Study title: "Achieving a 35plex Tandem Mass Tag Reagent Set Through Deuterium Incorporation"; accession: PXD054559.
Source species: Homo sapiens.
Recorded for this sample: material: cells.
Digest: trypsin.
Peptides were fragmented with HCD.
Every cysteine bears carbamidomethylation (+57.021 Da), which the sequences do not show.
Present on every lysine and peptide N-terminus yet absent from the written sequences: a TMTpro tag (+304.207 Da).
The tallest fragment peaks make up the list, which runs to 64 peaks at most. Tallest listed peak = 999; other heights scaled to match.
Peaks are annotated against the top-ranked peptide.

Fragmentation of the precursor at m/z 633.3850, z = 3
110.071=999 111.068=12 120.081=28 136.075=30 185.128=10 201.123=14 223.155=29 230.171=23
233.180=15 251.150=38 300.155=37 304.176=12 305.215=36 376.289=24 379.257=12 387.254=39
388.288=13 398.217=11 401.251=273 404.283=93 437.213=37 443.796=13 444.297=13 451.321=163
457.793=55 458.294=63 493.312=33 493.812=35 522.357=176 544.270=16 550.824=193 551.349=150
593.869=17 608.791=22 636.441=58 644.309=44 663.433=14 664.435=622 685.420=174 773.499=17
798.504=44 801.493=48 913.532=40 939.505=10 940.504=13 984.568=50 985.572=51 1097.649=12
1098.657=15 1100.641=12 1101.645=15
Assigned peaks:
y1 451.321
y2 522.357
y3 685.420
y4 798.504
y5 913.532
y6 984.568
y7 1097.649
b1 404.283
b2 551.349
b3 664.435
b4 801.493
b4++ 401.251
b5++ 457.793
b6++ 493.312
b7 1100.641
b7++ 550.824
a1 376.289
a3 636.441
a4 773.499
int(LA) 185.128
int(LH-CO) 223.155
int(LH) 251.150
int(LAD) 300.155
int(FLH) 398.217
int(HLAD) 437.213
immonium H 110.071
immonium F 120.081
immonium Y 136.075
cleaved tag 305.215
b5++ 13C 458.294
b6++ 13C 493.812
y6 13C 985.572
y7 13C 1098.657
b7 13C 1101.645
Suggested sequence: VFLHLADIYAK, probability 0.99
Mods: only the fixed ones | Error: +0.5 ppm | Explained intensity: 92% | Protein: Protein RRP5 homolog (PDCD11, Q14690) | Residues: 1693-1703 | Protein's organism: Homo sapiens | Measured neutral mass: 1897.133 Da | Stretches of unproven order: none